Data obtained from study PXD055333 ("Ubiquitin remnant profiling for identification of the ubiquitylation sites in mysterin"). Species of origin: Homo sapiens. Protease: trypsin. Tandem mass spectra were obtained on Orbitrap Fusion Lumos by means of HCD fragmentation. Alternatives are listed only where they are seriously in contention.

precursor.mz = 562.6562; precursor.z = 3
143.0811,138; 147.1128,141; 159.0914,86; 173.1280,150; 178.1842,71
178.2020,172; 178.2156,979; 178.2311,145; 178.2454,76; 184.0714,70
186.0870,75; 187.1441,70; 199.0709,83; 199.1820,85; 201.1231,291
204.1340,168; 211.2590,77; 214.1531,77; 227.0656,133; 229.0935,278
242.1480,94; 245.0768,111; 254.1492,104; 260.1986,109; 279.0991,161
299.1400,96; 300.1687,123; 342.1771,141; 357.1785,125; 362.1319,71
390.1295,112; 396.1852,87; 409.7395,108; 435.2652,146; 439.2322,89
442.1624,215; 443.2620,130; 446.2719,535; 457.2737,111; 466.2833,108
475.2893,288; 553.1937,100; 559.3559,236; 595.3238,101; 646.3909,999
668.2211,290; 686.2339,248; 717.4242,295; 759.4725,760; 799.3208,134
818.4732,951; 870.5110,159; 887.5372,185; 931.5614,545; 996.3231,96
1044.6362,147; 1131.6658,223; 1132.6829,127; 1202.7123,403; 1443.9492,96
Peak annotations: y1 at 147.1128 | y2 at 260.1986 | y4 at 475.2893 | y5 at 717.4242 | y6 at 818.4732 | y6(2+) at 409.7395 | y7 at 931.5614 | y7(2+) at 466.2833 | y8 at 1044.6362 | y9 at 1131.6658 | y10 at 1202.7123 | b2 at 143.0811 | y4-H2O at 457.2737 | NNI internal at 342.1771
Candidates:
  AANNIASLLTK[GG]SQIK [99%]
Modifications: a diglycine remnant of ubiquitin on K11
Molecular formula: C72H128N22O24
Monoisotopic mass: 1684.9472 Da
Share of listed intensity explained: 30%
Source protein: tRNA (guanine(6)-N(2))-methyltransferase THUMP3 (THUMPD3, Q9BV44)
Taxon: Homo sapiens
Neutral mass: 1684.947 Da
Order not shown by the fragments: N3-I5, S12-Q13